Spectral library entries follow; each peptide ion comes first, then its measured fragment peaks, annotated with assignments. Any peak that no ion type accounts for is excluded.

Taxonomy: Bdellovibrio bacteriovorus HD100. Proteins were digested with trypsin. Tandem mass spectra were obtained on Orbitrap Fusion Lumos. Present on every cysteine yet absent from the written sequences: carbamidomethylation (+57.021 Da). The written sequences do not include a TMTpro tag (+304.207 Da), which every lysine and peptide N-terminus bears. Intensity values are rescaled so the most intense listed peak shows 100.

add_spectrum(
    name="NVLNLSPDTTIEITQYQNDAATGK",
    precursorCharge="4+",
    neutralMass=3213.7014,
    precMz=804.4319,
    masses=np.array([213.086, 215.138, 228.134, 230.113, 243.133, 292.129, 296.123, 305.215, 314.134, 358.136, 415.181, 419.257, 451.319, 490.330, 508.340, 518.325, 521.195, 528.265, 609.388, 631.408, 657.307, 680.425, 733.450, 745.451, 751.462, 830.538, 858.535, 866.487, 917.570, 927.555, 945.567, 980.531, 1091.565, 1108.591, 1157.647, 1271.649, 1341.732, 1500.758]),
    heights=np.array([9, 6, 9, 9, 5, 8, 13, 5, 15, 6, 9, 16, 30, 8, 88, 62, 7, 7, 84, 46, 19, 46, 5, 94, 23, 5, 44, 11, 6, 17, 100, 15, 5, 8, 5, 8, 4, 4]),
    label=["PD internal", "TI internal", "LN internal", "TQ internal", "IE internal", "QY internal", "PDT-H2O internal", "cleaved tag", "PDT internal", "QND internal", "PDTT internal", "b1", "y1", "a2", "y2", "b2", "YQND internal", "PDTTI internal", "y3", "b3", "PDTTIE internal", "y4", "y5-H2O", "b4", "y5", "a5", "b5", "y6", "a6", "b6-H2O", "b6", "y7", "y8-NH3", "y8", "b8", "y9", "b10-H2O", "y11"]
)
P(correct): 0.99